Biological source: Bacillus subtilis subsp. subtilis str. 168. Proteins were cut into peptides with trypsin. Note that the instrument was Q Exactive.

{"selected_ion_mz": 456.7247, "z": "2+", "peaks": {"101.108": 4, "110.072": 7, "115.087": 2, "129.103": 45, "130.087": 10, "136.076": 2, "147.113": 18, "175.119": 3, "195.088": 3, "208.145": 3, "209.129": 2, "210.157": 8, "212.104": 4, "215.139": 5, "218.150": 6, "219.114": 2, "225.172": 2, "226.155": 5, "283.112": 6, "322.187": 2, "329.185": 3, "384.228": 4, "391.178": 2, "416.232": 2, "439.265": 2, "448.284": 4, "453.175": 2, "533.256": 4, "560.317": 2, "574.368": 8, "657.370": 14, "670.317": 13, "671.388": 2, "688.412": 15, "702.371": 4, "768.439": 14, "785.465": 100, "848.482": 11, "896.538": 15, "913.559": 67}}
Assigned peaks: immonium K 101.108; immonium H 110.072; y(1)-H2O 129.103; y(1)-NH3 130.087; y(1) 147.113; a(2) 215.139; y(2) 218.150; b(4) 2+ 219.114; y(3)-H2O 329.185; y(7)-H2O 2+ 391.178; y(5) 533.256; y(6) 670.317
What it could be:
1. IEHGEEAK, probability 0.99
Precursor error: -0.0 ppm
Organism: Bacillus subtilis